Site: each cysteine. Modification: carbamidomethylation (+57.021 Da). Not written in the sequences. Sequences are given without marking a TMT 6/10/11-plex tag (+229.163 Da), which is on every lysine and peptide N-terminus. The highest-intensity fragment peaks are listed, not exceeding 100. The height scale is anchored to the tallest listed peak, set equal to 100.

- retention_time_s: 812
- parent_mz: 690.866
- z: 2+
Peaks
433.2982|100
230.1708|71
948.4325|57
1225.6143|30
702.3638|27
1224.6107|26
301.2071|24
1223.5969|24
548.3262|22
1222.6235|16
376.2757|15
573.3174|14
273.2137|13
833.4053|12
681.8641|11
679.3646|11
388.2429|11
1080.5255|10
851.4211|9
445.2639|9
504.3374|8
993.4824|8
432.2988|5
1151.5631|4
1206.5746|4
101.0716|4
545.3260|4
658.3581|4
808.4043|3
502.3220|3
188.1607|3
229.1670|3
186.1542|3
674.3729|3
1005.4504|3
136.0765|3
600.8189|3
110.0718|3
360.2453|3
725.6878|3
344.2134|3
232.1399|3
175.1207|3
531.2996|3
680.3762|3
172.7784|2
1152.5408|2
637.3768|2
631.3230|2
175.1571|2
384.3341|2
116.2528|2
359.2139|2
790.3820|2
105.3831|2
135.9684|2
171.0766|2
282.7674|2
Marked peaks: 376.2757 y1 | 433.2982 y2 | 548.3262 y3 | 679.3646 y4 | 808.4043 y5 | 993.4824 y7 | 1080.5255 y8 | 301.2071 b1 | 388.2429 b2 | 445.2639 b3 | 573.3174 b4 | 702.3638 b5 | 833.4053 b6 | 948.4325 b7 | 1005.4504 b8 | 531.2996 y3-NH3 | 273.2137 a1 | 360.2453 a2 | 545.3260 a4 | 674.3729 a5 | 681.8641 p-H2O++ | 101.0716 immonium Q | 230.1708 tag ion
Best match: ASGQEMN(deam)GK 99%
Theoretical neutral mass: 1379.7121 Da; Backbone bonds with an ion: 8 of 8; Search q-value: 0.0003; Source protein: Tubulin polymerization-promoting protein family member 3 (TPPP3, Q9BW30); Taxon: Homo sapiens

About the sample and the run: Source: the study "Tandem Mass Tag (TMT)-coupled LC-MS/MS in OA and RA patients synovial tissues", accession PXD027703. This one is from Homo sapiens. Conditions of this sample: run type: fraction series; material: synovial tissue; mixed groups: rheumatoid arthritis pools and osteoarthritis pools; extract: high pH reversed-phase peptide fraction. Proteins were subjected to digestion with trypsin. Instrument and fragmentation method: Q Exactive, HCD.